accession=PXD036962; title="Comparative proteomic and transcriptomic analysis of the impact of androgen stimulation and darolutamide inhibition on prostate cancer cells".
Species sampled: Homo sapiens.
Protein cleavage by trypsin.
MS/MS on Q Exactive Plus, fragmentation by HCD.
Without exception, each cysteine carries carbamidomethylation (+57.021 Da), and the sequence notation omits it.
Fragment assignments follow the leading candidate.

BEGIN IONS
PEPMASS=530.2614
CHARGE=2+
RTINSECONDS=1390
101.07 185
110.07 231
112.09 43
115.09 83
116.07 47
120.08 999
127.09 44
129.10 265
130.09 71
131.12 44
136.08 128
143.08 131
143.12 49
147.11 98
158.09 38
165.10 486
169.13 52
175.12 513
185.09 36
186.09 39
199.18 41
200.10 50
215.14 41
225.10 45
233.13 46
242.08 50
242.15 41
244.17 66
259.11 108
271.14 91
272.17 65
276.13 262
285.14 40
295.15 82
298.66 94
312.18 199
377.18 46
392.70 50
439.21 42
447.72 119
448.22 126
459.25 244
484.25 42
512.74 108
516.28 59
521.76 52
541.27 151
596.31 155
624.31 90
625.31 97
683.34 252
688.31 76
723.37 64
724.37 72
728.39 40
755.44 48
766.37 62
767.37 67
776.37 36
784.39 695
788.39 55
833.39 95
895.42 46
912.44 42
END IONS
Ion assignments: 101.07 Q immonium; 110.07 H immonium; 112.09 R-NH3 immonium; 120.08 F immonium; 158.09 y1-NH3; 175.12 y1; 225.10 int(SH); 259.11 b2-NH3; 276.13 b2; 285.14 int(HF); 295.15 y2-NH3; 298.66 y4²⁺; 312.18 y2; 377.18 b3; 392.70 y6²⁺; 447.72 y7-H2O²⁺; 448.22 y7-NH3²⁺; 459.25 y3; 596.31 y4; 683.34 y5; 784.39 y6; 895.42 y7-NH3; 912.44 y7
Proposed peptide: FQTSHFHR
Match probability: 99%
Competing matches: none
PTMs: none
Monoisotopic mass: 1058.5046 Da
Precursor mass error: +3.4 ppm
Share of listed intensity explained: 58%
Source protein: Protein FAM83H (FAM83H, Q6ZRV2)
Location: 443-450
Taxon: Homo sapiens
Neutral mass: 1058.508 Da